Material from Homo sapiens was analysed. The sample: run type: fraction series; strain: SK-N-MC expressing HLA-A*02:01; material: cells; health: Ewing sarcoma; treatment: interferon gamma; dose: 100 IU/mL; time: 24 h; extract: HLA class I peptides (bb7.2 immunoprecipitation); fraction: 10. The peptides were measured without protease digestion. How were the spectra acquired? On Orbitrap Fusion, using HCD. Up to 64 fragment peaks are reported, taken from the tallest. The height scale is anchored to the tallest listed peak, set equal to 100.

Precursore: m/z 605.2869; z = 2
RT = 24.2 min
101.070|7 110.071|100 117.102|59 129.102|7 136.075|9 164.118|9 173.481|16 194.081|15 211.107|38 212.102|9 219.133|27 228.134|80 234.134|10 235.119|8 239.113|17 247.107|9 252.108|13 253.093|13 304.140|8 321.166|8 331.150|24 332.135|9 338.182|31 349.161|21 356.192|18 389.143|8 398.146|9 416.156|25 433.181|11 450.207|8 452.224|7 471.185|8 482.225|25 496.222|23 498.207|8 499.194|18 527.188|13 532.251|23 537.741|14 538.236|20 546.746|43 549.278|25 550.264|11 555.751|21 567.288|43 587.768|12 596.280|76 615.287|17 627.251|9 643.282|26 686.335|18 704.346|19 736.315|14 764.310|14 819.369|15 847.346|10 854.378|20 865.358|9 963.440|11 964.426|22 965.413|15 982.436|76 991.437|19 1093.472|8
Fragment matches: 101.070 [imm(Q)] | 110.071 [imm(H)] | 136.075 [imm(Y)] | 211.107 [b2-NH3] | 212.102 [int(PN)] | 219.133 [y2] | 228.134 [b2] | 235.119 [int(HP)] | 239.113 [int(HT)] | 252.108 [int(NH)] | 253.093 [int(DH)] | 338.182 [y3-H2O] | 349.161 [int(HPN)] | 356.192 [y3] | 416.156 [int(YDH)] | 450.207 [int(PNHT)] | 452.224 [y4-H2O] | 496.222 [b8^2] | 537.741 [b9-H2O^2] | 538.236 [b9-NH3^2] | 546.746 [b9^2] | 549.278 [y5-H2O] | 550.264 [y5-NH3] | 555.751 [y9^2] | 567.288 [y5] | 596.280 [prec-H2O^2] | 615.287 [a5] | 643.282 [b5] | 686.335 [y6-H2O] | 704.346 [y6] | 819.369 [y7] | 854.378 [b7] | 963.440 [a8] | 964.426 [y8-H2O] | 965.413 [y8-NH3] | 982.436 [y8] | 991.437 [b8] | 1093.472 [y9-NH3]
Ranking: {"VQYDHPNHTV": "almost certain"}
Intensity explained: 73%
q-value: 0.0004
From protein: Nucleolar protein 12 (NOL12, Q9UGY1)
Measured neutral mass: 1208.559 Da
Order not fixed by the main ion series: P6-N7